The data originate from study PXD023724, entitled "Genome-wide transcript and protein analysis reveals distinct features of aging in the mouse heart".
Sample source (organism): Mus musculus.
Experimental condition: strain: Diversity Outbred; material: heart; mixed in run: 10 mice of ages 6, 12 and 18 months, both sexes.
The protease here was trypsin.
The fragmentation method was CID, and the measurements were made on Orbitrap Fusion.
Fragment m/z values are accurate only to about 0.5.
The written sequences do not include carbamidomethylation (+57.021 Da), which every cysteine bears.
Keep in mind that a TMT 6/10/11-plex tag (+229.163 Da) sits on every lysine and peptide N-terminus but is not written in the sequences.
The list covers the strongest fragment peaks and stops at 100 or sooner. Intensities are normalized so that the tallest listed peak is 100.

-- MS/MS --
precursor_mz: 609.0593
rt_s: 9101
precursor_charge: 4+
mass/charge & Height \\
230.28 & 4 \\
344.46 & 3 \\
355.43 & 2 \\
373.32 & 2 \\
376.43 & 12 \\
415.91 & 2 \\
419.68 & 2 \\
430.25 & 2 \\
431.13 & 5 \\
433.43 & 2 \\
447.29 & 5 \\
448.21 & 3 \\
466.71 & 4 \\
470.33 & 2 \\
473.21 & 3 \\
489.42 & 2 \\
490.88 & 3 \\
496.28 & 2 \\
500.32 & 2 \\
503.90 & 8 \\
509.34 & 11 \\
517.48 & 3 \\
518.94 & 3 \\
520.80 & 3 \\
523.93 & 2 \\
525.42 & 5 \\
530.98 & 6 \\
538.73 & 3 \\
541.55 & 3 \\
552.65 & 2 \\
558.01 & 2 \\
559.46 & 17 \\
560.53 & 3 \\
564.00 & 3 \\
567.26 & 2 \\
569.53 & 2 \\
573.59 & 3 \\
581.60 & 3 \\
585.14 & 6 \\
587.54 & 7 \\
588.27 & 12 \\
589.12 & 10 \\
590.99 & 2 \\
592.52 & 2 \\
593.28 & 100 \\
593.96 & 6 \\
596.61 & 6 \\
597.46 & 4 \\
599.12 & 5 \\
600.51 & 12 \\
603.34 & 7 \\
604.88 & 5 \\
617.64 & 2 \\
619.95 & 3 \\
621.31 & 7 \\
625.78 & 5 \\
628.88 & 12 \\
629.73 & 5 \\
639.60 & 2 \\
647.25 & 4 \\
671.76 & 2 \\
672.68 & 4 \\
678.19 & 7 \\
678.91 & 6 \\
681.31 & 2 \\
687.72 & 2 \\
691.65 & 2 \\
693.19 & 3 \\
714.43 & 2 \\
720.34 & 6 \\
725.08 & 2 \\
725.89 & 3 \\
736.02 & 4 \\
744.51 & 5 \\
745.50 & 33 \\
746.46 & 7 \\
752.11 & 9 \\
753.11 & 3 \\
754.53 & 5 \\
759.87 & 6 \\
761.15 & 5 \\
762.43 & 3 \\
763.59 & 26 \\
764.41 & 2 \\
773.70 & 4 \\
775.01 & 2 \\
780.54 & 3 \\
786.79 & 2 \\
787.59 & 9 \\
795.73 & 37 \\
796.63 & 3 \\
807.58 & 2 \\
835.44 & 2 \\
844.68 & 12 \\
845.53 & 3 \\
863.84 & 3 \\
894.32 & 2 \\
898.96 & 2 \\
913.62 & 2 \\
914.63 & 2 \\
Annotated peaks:
795.73: y11^2
745.50: b4
559.46: b3
376.43: y1
628.88: y8^2
844.68: b12^2 or b5
600.51: y3-H2O
752.11: y10^2
560.53: b3 13C
Peptide matches:
  TIDWVSFVEVM(ox)PQNQK plus a potassium ion in place of a proton (+37.956 Da), site not determined 55%
  TIDWVSFVEVMP(ox)QNQK + a potassium ion in place of a proton (+37.956 Da) (site open) 35%
Localization is not certain.
Species: Mus musculus
Precursor neutral mass: 2432.208 Da